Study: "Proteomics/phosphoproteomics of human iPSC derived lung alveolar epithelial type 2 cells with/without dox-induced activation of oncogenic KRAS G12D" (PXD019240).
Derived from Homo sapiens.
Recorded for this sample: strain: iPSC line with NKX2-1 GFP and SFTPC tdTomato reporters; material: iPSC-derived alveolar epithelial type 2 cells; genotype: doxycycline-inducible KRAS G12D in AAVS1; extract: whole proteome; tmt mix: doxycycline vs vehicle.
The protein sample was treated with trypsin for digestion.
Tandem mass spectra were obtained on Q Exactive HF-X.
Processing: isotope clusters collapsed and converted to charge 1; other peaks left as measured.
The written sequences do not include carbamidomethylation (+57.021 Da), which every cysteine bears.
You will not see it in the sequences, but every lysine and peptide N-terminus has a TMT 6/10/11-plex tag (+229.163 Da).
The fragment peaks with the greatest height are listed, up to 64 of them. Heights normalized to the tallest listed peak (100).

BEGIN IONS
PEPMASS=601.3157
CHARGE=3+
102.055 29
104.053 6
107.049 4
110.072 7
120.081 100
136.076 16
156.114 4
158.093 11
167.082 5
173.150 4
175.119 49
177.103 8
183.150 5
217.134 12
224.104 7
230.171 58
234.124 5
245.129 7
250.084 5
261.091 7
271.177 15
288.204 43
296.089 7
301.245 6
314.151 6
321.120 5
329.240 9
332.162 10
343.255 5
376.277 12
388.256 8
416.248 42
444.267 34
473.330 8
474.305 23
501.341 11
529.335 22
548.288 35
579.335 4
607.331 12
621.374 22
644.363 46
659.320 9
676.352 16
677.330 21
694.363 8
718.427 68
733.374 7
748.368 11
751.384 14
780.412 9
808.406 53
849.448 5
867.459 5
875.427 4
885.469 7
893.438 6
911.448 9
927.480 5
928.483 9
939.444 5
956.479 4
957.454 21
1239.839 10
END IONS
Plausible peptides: {"VDYSGGFEPFSVLR": "99%"}
Theoretical neutral mass: 1800.9249 Da
Bond coverage: 11 of 13
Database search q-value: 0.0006
Protein match: Double-strand break repair protein MRE11 (MRE11, P49959)
Residues: 367-380
Organism: Homo sapiens
Precursor neutral mass: 1800.925 Da
Peak assignments: 102.06 imm. E, 120.08 imm. F, 136.08 imm. Y, 158.09 y1-NH3, 175.12 y1, 217.13 int PF-CO, 230.17 tag ion, 245.13 int PF, 271.18 y2-NH3, 288.20 y2, 301.25 a1, 314.15 int PFS-H2O, 329.24 b1, 332.16 int PFS, 444.27 b2, 474.31 y4, 579.34 a3, 607.33 b3, 621.37 y5, 676.35 b4-H2O, 694.36 b4, 718.43 y6, 733.37 b5-H2O, 751.38 b5, 780.41 a6, 808.41 b6